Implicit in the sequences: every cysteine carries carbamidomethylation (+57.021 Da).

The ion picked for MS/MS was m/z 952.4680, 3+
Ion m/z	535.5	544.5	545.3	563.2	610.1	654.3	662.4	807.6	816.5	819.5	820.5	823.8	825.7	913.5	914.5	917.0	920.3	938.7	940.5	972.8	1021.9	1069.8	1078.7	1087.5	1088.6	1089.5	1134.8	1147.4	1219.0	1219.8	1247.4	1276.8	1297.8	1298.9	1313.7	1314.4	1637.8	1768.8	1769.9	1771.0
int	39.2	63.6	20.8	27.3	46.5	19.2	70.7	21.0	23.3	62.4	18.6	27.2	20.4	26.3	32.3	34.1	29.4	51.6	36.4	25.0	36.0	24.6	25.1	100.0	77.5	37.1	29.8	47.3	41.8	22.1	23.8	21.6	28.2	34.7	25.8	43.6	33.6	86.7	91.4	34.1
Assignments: 563.2 (y5), 662.4 (y6), 1087.5 (y10), 544.5 (y10(2+)), 807.6 (y14(2+)), 914.5 (y16(2+)), 1021.9 (y18(2+)), 1134.8 (y20(2+)), 1313.7 (y24(2+)), 913.5 (b8), 1637.8 (b14), 819.5 (b14(2+)), 1768.8 (b15), 1147.4 (b20(2+)), 1247.4 (b22(2+)), 1297.8 (b23(2+)), 610.1 (y16(3+) or y11(2+)), 1088.6 (y10 isotope), 1769.9 (b15 isotope)
Proposed peptide: [+43.0058]-WGDSVLLVDLTHEEMPQSIVEATSR (0.75) or anything else (0.25)

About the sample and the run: Species listed for the study: Homo sapiens and Mus musculus. Polysome or detergent-resistant aggregate proteins precipitated with methanol-chloroform, reduced, alkylated and trypsin digested in urea. Peptides were separated by nanoLC on a C18 EASY-Spray column and analysed by data-dependent MS/MS on a Q Exactive Plus or Orbitrap Elite. The sample: method: CID, ion trap MS/MS peak list (MaxQuant). Proteins were proteolysed with trypsin. MS2 resolution: low (0.5 m/z tolerance).